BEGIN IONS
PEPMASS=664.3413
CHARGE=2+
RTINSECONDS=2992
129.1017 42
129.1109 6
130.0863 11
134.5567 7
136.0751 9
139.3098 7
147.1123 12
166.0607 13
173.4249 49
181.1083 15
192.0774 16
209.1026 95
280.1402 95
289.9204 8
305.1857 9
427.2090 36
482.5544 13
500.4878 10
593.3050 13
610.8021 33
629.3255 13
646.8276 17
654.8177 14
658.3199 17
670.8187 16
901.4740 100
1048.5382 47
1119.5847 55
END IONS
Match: AHAFPSQLSGGQK
Probability: 90%
PTMs: none | Formula: C58H90N18O18 | Error: -0.0 ppm | Share of listed intensity explained: 65% | Bonds covered: 4 of 12 | From protein: Amino acid ABC transporter ATP-binding protein (WMQ36_02360, A0ABV1D098) | Location: 139-151 | Residues whose order the peaks leave open: A1-H2, P5-Q12
Labelled peaks: 129.10: y(1)-H2O | 130.09: y(1)-NH3 | 147.11: y(1) | 181.11: a(2) | 209.10: b(2) | 280.14: b(3) | 427.21: b(4) | 901.47: y(9) | 1048.54: y(10) | 1119.58: y(11)

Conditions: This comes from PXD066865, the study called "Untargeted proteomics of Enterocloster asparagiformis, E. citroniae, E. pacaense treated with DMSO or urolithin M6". Experimental condition: material: cell lysate; treatment: vehicle (DMSO); time: 4 h. Proteolysis was carried out with trypsin. Instrument | Orbitrap Fusion.